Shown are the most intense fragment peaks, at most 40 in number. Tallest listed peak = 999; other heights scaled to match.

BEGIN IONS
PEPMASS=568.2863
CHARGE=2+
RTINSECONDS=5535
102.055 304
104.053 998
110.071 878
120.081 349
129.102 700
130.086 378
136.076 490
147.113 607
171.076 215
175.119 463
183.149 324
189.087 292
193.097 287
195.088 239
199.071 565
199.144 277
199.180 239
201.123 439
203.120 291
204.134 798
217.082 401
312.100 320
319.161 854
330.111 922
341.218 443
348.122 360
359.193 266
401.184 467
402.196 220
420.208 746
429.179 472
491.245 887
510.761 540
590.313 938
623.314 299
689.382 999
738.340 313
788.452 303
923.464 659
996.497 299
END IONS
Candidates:
1) ESMVVVATN[+0.9840]GK (99%)
Molecular formula: C47H82N12O18S; Mass error: -0.9 ppm; Intensity explained: 61%; Cleavages seen: 9 of 10; Protein: Interleukin-1 alpha (IL1A, P01583); Organism: Homo sapiens; Neutral mass: 1134.558 Da; Residues whose order the peaks leave open: E1-S2
Interpreted peaks: 147.11 (y(1)); 204.13 (y(2)); 319.16 (y(3)); 420.21 (y(4)); 491.25 (y(5)); 590.31 (y(6)); 689.38 (y(7)); 788.45 (y(8)); 217.08 (b(2)); 348.12 (b(3)); 129.10 (y(1)-H2O); 130.09 (y(1)-NH3); 402.20 (y(4)-H2O); 199.07 (b(2)-H2O); 330.11 (b(3)-H2O); 429.18 (b(4)-H2O); 102.06 (a(1)); 189.09 (a(2)); 199.14 (int(VV)); 104.05 (immonium M)

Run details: Sample organism: Homo sapiens. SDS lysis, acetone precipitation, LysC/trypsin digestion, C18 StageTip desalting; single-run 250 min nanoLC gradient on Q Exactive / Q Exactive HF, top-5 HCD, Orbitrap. Recorded for this sample: material: cell line; strain: TYKNUCP. The peptides come from proteins digested with trypsin. Fragmentation was done with HCD.